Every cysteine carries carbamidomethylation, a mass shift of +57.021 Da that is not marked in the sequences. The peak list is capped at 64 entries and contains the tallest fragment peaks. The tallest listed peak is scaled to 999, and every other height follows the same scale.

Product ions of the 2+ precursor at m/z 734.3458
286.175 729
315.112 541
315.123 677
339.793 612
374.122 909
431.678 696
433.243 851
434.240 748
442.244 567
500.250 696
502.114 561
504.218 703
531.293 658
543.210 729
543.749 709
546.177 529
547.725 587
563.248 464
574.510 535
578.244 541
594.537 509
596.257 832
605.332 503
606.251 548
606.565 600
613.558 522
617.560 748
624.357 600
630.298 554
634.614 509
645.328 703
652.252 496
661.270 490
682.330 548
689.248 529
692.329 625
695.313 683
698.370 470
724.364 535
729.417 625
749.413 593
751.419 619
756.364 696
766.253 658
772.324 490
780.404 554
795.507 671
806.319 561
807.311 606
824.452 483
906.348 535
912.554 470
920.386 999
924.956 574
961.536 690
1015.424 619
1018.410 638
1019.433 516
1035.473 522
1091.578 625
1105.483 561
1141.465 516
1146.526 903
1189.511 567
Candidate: GVLNFGGETCPGLF, tentative, 45%
Interpreted peaks:
433.24,y4
531.29,b5
645.33,b7
756.36,b8-H2O
1018.41,b10-NH3
1035.47,b10
1189.51,b12

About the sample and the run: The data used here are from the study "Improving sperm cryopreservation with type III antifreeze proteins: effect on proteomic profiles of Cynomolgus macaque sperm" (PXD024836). Sample conditions: organism: Macaca fascicularis; material: sperm. The proteins were cleaved with trypsin. MS/MS acquired on timsTOF Pro.